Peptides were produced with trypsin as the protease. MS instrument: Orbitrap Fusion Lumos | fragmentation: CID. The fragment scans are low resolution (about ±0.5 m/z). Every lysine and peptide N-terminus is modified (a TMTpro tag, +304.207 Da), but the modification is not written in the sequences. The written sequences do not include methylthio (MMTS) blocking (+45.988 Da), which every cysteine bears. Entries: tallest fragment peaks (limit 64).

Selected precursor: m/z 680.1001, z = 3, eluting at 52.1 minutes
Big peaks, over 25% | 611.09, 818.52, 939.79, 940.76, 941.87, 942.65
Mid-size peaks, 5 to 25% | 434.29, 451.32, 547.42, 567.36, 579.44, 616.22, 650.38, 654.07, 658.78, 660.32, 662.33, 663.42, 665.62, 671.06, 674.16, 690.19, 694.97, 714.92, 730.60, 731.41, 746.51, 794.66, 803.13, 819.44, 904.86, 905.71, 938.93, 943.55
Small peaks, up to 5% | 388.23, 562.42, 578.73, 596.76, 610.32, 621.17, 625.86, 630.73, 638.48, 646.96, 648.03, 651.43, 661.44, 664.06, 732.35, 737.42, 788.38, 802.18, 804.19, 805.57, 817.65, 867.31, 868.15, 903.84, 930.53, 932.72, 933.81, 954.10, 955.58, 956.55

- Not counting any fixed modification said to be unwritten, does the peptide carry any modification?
  No, none.

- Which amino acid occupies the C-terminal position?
  K (lysine).

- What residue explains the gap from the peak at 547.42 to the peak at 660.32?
  The separation is 112.90, consistent with leucine or isoleucine (L/I) at residue mass 113.08.

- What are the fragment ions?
  451.32: y1 +K; 579.44: y2 +Q; 650.38: y3 +A; 818.52: y5 +PA; 690.19: y8++ +AGK; 746.51: y9++ +L; 803.13: y10++ +I; 434.29: b1 +E; 547.42: b2 +I; 660.32: b3 +L; 611.09: b6++ +AGK; 694.97: b8++ +PA; 730.60: b9++ +A; 794.66: b10++ +Q; 674.16: precursor-H2O+++; 651.43: y3 isotope; 661.44: b3 isotope; 819.44: y5 isotope

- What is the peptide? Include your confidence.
  EILAGKPAAQK
Probability: 99%

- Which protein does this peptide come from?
  Syntaxin-10 (STX10, O60499), residues 121 to 131.

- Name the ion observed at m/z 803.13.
  The ion at m/z 803.13 is y10++, corresponding to the last 10 residues (ILAGKPAAQK), charge 2+.